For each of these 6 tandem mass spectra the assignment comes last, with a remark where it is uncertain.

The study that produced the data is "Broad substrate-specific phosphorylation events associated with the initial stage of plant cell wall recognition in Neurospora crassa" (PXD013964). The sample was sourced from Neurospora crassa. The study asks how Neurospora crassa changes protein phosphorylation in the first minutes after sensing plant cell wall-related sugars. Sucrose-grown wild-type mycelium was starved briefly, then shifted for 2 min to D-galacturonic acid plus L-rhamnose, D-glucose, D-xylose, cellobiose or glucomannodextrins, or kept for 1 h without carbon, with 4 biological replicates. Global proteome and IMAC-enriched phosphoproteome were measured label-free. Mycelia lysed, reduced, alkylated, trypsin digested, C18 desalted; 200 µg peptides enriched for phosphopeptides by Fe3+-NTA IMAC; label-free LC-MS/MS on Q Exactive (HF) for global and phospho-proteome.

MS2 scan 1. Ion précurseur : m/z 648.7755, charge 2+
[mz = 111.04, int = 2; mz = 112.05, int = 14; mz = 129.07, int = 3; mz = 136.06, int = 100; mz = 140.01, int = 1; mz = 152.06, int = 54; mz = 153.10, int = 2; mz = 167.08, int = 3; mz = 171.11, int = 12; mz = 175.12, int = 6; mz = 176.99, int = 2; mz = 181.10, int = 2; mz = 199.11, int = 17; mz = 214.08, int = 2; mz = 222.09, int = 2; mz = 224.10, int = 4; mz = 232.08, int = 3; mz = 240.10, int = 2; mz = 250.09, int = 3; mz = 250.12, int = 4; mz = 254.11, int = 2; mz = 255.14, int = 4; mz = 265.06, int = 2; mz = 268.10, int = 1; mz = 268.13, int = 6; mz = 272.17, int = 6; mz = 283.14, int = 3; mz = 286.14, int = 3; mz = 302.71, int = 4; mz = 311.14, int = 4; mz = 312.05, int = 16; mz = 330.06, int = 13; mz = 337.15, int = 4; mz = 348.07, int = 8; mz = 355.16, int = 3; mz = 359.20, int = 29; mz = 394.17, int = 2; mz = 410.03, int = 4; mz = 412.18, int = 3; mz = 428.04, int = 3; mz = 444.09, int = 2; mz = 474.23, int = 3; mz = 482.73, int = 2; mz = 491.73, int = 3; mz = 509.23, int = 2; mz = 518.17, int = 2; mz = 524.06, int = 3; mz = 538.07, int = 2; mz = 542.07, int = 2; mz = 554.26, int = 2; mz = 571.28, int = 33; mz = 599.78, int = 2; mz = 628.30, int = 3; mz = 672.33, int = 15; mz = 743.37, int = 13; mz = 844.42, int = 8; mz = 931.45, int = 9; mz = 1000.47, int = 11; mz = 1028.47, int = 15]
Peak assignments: 171.11 a2 | 175.12 y1 | 181.10 b2-H2O | 199.11 b2 | 255.14 y2-NH3 | 268.13 b3-H3PO4 | 272.17 y2 | 355.16 b4-H3PO4 | 359.20 y3 | 474.23 y4 | 554.26 y5-NH3 | 571.28 y5 | 599.78 parent-H3PO4++ | 672.33 y6 | 743.37 y7 | 844.42 y8 | 931.45 y9 | 1000.47 y10-H3PO4
Match: TPS(ph)STATPDSPR
Assignment confidence: highly likely
Alternative assignments: T(ph)PSSTATPDSPR (less likely)
Mods: phosphorylation on S3
Matched intensity: 37%
Precursor neutral mass: 1295.536 Da

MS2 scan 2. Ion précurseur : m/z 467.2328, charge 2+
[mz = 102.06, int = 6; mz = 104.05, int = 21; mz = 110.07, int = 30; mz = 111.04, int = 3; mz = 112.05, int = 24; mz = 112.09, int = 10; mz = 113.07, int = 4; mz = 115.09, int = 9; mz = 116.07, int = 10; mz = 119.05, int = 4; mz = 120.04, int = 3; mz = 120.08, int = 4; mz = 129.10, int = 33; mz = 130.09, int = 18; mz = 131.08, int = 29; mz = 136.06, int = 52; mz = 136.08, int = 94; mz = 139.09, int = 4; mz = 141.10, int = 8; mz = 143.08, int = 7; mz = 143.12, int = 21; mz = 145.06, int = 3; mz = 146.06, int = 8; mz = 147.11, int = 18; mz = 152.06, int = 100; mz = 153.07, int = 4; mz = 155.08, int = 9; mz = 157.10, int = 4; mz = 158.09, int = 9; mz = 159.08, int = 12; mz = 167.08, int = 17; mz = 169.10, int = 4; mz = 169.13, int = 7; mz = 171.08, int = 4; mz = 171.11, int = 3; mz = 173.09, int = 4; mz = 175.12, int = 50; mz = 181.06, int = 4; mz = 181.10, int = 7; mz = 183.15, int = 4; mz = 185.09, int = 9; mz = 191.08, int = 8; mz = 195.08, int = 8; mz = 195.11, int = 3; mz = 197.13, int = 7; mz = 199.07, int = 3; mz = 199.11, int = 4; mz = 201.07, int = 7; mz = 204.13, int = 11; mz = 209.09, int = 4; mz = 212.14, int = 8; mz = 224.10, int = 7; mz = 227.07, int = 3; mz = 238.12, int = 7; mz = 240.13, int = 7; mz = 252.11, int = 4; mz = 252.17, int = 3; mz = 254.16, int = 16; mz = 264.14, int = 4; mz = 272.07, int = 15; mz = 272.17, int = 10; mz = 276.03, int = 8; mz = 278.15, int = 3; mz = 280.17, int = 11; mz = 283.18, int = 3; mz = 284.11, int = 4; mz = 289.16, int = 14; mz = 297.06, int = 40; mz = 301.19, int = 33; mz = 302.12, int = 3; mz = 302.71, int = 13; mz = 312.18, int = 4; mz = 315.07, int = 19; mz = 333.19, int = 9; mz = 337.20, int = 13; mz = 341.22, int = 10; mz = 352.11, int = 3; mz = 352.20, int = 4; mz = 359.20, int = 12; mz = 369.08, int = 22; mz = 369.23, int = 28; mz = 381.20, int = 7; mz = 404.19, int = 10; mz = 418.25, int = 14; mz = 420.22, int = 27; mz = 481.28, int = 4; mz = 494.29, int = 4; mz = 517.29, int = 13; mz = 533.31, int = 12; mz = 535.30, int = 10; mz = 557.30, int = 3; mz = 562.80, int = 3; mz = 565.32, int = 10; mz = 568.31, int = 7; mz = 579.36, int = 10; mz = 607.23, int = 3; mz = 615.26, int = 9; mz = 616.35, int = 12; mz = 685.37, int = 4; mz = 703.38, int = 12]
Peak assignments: -
Match: no confident match
Precursor neutral mass: 932.451 Da

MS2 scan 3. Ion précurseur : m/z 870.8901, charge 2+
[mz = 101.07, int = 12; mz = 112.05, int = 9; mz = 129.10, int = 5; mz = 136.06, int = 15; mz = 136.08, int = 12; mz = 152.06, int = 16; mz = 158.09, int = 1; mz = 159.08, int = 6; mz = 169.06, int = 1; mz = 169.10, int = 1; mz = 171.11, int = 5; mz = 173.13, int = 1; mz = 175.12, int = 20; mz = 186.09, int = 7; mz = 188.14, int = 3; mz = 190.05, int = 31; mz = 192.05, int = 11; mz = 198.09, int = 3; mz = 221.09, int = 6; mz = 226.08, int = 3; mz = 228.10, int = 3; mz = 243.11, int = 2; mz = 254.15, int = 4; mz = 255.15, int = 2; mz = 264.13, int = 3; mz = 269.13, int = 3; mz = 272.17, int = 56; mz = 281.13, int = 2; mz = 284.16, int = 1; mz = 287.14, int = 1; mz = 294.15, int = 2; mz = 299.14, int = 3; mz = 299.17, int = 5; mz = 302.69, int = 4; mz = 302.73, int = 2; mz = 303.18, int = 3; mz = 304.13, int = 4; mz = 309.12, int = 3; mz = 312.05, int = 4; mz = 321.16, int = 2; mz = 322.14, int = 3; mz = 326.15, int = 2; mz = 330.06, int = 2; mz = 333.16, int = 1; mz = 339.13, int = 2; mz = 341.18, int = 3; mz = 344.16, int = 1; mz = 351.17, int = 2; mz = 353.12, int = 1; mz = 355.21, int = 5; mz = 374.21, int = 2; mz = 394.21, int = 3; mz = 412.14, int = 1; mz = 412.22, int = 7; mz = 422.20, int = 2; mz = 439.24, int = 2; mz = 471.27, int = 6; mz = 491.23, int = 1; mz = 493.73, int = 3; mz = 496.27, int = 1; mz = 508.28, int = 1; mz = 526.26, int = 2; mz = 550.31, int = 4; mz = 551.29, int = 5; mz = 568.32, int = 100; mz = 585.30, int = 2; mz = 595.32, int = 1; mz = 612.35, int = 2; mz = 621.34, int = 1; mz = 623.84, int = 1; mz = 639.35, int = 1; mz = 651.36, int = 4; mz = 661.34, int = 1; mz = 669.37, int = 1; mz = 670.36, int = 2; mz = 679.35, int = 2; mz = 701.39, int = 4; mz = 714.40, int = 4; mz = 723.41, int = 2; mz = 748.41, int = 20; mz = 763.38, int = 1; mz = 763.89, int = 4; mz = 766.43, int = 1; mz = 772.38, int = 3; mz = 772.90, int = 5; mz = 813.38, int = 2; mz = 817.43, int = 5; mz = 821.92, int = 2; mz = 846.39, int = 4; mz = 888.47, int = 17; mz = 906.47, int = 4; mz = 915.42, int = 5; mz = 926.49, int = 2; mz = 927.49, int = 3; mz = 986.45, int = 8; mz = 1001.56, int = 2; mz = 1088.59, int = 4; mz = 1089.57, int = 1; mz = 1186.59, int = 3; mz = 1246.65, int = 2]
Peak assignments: 101.07 Imm-Q | 158.09 y1-NH3 | 171.11 b2 | 175.12 y1 | 243.11 int GQG | 269.13 int QGT-H2O | 287.14 int QGT | 299.17 b3 | 303.18 y2 | 344.16 int GQGT | 374.21 y3 | 394.21 int PPAQ | 471.27 y4 | 493.73 y9-H3PO4++ | 526.26 b6-H2O | 551.29 y5-NH3 | 568.32 y5 | 639.35 b7-H2O | 651.36 y6-H3PO4 | 748.41 y7-H3PO4 | 846.39 y7 | 915.42 y8-H3PO4 | 986.45 y9-H3PO4
Match: LGQGTSIAS(ph)PT(ph)PPAQR
Assignment confidence: more likely than not
Alternative assignments: LGQGTS(ph)IAS(ph)PTPPAQR (less likely); LGQGTS(ph)IASPT(ph)PPAQR (less likely)
Precursor neutral mass: 1739.766 Da

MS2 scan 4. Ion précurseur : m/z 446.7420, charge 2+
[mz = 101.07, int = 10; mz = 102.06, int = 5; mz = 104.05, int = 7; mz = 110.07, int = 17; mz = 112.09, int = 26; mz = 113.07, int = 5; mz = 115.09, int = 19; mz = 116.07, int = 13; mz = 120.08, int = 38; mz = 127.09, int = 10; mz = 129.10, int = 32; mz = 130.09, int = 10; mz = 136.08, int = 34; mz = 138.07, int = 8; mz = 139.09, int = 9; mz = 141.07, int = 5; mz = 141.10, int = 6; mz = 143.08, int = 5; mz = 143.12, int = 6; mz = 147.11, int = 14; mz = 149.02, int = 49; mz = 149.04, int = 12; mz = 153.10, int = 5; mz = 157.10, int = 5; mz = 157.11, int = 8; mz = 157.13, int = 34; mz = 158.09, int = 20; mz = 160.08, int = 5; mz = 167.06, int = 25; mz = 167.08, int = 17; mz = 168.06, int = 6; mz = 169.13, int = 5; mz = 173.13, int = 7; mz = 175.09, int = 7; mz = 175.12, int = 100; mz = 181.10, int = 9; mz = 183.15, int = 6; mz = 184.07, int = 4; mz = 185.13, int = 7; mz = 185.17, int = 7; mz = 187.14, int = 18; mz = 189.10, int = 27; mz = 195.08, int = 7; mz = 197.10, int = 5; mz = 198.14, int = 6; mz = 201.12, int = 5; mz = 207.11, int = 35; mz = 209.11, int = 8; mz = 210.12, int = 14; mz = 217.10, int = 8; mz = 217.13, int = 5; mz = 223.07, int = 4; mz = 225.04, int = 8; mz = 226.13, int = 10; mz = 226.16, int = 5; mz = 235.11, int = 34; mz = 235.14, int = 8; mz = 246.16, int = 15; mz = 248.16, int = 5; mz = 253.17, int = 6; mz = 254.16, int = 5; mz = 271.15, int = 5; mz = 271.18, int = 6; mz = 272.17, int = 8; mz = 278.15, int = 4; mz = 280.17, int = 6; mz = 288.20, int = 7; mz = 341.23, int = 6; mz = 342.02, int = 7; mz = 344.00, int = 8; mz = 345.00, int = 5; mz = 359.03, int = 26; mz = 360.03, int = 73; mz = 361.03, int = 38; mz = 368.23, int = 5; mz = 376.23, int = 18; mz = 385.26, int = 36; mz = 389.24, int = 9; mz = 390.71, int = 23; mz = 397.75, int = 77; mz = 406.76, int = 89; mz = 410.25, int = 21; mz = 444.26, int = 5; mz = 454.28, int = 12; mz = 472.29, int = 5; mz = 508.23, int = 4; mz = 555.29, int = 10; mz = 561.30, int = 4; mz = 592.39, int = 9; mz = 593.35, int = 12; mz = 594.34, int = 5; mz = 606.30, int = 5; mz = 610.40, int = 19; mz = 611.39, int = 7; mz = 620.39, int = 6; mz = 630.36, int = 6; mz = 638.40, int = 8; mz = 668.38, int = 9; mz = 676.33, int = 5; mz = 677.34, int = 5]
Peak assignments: 112.09 Imm-R-NH3 | 157.11 y1-H2O | 157.13 a2 | 158.09 y1-NH3 | 175.12 y1 | 185.13 b2 | 254.16 b5-H3PO4++ | 271.18 y2-NH3 | 288.20 y2 | 341.23 b3 | 368.23 y3-NH3 | 385.26 y3 | 397.75 parent-H3PO4++ | 410.25 b4-H3PO4 | 454.28 y4-H3PO4 | 508.23 b4 | 620.39 b6-H3PO4
Match: AIRS(ph)PLR
Assignment confidence: almost certain
Mods: phosphorylation on S4
Matched intensity: 26%
Precursor neutral mass: 891.469 Da

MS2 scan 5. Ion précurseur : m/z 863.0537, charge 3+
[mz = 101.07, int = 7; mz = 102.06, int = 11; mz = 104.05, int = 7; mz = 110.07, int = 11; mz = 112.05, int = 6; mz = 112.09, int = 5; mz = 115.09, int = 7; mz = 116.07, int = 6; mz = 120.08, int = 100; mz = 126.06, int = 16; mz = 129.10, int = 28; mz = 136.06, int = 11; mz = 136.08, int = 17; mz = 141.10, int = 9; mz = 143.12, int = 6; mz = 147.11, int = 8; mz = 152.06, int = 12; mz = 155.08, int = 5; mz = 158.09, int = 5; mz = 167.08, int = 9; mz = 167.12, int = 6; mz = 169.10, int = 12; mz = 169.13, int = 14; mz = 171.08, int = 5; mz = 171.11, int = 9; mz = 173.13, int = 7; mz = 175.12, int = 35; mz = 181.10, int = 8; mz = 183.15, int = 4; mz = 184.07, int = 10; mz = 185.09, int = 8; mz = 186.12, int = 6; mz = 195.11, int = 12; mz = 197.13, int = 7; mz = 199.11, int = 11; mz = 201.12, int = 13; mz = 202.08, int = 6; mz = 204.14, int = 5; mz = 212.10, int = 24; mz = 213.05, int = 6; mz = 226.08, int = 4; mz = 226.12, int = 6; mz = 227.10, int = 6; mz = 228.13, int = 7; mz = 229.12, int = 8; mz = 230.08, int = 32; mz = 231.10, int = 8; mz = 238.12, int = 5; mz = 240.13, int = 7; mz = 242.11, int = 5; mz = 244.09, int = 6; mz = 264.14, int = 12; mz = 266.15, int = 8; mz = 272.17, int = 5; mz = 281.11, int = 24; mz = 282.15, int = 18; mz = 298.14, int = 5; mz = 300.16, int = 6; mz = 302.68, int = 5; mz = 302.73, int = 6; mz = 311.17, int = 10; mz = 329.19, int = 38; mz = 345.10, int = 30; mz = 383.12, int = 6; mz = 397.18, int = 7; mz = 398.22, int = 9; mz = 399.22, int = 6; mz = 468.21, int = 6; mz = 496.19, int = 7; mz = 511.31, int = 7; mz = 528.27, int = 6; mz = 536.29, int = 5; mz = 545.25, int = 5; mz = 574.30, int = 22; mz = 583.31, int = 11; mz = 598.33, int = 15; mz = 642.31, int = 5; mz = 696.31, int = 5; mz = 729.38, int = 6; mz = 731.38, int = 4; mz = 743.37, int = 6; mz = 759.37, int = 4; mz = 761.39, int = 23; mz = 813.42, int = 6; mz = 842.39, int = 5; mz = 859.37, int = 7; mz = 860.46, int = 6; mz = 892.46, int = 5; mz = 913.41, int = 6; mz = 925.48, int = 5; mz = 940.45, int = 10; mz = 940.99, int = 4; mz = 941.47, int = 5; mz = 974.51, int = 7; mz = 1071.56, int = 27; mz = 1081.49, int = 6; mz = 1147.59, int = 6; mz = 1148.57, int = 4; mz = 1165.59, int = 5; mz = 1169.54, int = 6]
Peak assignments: 102.06 Imm-E | 104.05 Imm-M | 112.09 Imm-R-NH3 | 136.08 Imm-Y | 158.09 y1-NH3 | 175.12 y1 | 202.08 a2 | 213.05 b2-NH3 | 230.08 b2 | 282.15 int PTT-H2O | 300.16 int PTT | 311.17 int PNV | 329.19 y3 | 345.10 b3 | 398.22 y4-H3PO4 | 399.22 int PTTV | 496.19 y4 | 511.31 y5-H3PO4 | 528.27 int PTTVE | 536.29 y10-H3PO4++ | 598.33 y6-H3PO4 | 642.31 int PTTVEN | 696.31 y6 | 761.39 y7-H3PO4 | 859.37 y7 | 860.46 y8-H3PO4 | 974.51 y9-H3PO4 | 1071.56 y10-H3PO4 | 1169.54 y10
Match: NDDLSMPTTVENTPNVYSLS(ph)PGR
Assignment confidence: almost certain
Mods: phosphorylation on S20
Matched intensity: 35%
Precursor neutral mass: 2586.139 Da

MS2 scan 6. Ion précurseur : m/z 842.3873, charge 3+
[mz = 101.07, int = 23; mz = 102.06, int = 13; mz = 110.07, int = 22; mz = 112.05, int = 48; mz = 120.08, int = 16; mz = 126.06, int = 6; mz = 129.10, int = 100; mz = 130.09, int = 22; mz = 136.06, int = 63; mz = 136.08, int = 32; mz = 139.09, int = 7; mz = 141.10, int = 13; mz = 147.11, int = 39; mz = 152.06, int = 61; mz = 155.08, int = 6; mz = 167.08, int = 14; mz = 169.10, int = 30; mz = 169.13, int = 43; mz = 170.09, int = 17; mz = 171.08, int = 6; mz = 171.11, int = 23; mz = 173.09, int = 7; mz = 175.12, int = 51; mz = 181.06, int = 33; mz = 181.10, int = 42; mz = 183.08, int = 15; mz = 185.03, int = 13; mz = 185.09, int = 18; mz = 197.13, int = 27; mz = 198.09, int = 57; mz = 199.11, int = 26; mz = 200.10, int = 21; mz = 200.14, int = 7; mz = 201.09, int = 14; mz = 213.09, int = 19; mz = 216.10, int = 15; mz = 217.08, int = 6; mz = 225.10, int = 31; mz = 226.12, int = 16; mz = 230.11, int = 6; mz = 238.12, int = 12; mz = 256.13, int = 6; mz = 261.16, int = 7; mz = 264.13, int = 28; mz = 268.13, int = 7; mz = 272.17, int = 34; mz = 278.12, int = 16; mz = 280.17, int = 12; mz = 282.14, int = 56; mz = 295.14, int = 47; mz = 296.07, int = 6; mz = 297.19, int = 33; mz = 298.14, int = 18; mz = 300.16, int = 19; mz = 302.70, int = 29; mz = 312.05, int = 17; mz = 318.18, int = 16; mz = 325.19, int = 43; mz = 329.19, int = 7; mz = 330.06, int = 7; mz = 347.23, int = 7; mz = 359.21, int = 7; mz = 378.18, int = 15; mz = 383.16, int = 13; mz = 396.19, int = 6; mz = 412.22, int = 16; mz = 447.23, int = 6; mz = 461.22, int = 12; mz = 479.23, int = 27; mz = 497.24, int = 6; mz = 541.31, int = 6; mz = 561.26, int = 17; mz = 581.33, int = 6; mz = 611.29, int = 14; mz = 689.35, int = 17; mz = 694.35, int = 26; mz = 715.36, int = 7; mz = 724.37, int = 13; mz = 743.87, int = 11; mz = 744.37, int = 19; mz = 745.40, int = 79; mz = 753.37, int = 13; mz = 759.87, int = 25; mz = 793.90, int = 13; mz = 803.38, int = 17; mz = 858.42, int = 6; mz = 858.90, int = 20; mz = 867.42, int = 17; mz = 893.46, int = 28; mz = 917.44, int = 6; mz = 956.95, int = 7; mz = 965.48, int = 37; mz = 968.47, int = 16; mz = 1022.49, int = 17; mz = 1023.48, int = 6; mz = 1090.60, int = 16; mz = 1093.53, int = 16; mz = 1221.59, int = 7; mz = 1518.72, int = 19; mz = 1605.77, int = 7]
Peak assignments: -
Match: not identified
Precursor neutral mass: 2524.140 Da